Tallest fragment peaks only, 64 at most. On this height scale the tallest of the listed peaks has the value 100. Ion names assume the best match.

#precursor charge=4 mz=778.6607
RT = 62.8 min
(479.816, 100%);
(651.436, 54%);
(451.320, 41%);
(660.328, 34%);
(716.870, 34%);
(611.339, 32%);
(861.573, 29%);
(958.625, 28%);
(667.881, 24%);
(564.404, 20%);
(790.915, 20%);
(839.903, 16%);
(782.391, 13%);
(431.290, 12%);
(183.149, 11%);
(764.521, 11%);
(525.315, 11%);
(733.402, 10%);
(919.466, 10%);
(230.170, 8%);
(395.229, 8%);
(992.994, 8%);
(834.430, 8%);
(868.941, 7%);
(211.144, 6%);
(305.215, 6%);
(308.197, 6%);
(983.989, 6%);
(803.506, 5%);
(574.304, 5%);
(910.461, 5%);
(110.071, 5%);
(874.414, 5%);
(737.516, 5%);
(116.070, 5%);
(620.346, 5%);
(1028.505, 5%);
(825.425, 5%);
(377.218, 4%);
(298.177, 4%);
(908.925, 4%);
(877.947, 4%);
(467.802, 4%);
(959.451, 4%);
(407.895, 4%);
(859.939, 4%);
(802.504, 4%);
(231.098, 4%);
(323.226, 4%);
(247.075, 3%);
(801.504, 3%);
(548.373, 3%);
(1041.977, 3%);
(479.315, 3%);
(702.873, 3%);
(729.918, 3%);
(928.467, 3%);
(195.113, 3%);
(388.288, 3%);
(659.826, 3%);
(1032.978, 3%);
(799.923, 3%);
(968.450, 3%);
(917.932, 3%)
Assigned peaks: 183.149 -> int PI-28, 195.113 -> int PP, 211.144 -> int PI, 231.098 -> int TE, 247.075 -> int MD, 298.177 -> int PIS, 305.215 -> intact tag, 308.197 -> int PPI, 395.229 -> int PPIS, 431.290 -> y5^2, 451.320 -> y1, 467.802 -> b4-98^2, 479.816 -> y6^2, 525.315 -> b5-98^2, 564.404 -> y2, 574.304 -> b5^2, 611.339 -> b7-98^2, 651.436 -> y3, 660.328 -> b7^2, 667.881 -> b8-98^2, 716.870 -> b8^2, 733.402 -> b9-98^2, 737.516 -> b1, 764.521 -> y4, 782.391 -> b9^2, 790.915 -> b10-98^2, 834.430 -> b11-98^2, 839.903 -> b10^2, 861.573 -> y5, 874.414 -> b11-18^2, 877.947 -> b12-98^2, 917.932 -> b12-18^2, 928.467 -> b13-98^2, 958.625 -> y6, 968.450 -> b13-18^2, 992.994 -> b14-98^2, 1028.505 -> b15-98^2, 1032.978 -> b14-18^2, 1041.977 -> b14^2
Best candidate: [TMTpro]-K[TMTpro]AGS[Phospho]DGDIMDSSTEAPPISIK[TMTpro]
Match confidence: almost certain
Molecular formula: C112[13C]21H223N26[15N]6O47PS; Calculated monoisotopic mass: 3110.6028 Da; Share of listed intensity explained: 84%; Backbone bonds with an ion: 13 of 20; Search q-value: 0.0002; Source protein: Capping protein, Arp2/3 and myosin-I linker protein 2 (CARMIL2, Q6F5E8); Organism: Homo sapiens; Order not fixed by the main ion series: A2-D5, G6-D7, S11-E14

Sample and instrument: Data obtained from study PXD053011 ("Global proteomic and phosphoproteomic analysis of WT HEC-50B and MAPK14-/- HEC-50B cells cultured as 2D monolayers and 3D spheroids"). Sample origin: Homo sapiens. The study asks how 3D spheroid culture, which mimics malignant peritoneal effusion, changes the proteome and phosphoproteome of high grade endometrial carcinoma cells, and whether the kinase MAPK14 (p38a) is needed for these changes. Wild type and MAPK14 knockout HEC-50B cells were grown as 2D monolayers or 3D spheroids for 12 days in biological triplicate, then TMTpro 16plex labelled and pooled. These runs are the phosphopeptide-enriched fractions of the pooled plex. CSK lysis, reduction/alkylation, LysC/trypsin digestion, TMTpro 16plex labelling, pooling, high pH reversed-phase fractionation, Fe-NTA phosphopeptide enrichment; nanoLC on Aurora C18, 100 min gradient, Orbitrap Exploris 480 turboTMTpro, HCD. Recorded for this sample: strain: HEC-50B; material: cells; time: 12 days culture; extract: phosphopeptides (Fe-NTA enrichment); mixed conditions: wild type and MAPK14 knockout, 2D monolayer and 3D spheroid; fraction: 1. Enzymatic digestion was performed using trypsin. Run on Orbitrap Exploris 480, fragmented with HCD.